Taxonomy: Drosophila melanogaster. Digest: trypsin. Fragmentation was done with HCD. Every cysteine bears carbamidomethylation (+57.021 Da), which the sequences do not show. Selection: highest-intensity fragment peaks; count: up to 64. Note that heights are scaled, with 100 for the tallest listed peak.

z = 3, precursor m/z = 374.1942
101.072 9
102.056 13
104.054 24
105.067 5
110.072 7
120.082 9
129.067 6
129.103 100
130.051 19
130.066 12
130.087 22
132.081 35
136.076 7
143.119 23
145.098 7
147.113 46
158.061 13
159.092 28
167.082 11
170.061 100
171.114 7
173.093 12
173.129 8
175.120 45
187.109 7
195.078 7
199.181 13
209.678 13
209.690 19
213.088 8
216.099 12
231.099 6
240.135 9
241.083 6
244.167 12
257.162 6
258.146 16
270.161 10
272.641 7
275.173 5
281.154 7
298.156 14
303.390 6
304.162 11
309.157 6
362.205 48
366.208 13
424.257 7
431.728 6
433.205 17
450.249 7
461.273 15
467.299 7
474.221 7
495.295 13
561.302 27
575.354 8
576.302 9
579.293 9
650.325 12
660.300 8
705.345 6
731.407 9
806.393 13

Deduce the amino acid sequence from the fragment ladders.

Taking the precursor at m/z 374.1942 with its charge of 3+, we get a neutral mass of 1119.561 Da.

The y series goes from the C-terminus, and its starting value is water plus a proton (19.018):
y1 147.113: +128.095 = K
y2 275.173: +128.060 = Q
y3 362.205: +87.032 = S
y4 461.273: +99.068 = V
y5 576.302: +115.029 = D
y6 705.345: +129.043 = E
y7 806.393: +101.048 = T
Final y -> MH+: 314.18 = possibly K + W (order not shown)

That gives [gap 314.18]TEDVSQK; these steps do not settle the rest.

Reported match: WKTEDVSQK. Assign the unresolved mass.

314.18: WK, 314.174 by calculation
Whole peptide: calculated 1119.556 Da, measured 1119.561.

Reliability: 0.99
Explained peaks: imm Q = 101.07, imm E = 102.06, y1-H2O = 129.10, y1-NH3 = 130.09, y1 = 147.11, imm W = 159.09, y3-NH3++ = 173.09, y2-H2O = 257.16, y2-NH3 = 258.15, y2 = 275.17, b2-NH3 = 298.16, y3 = 362.21, y4 = 461.27, KTED internal = 474.22, y5 = 576.30, b5 = 660.30, y6 = 705.35, y7 = 806.39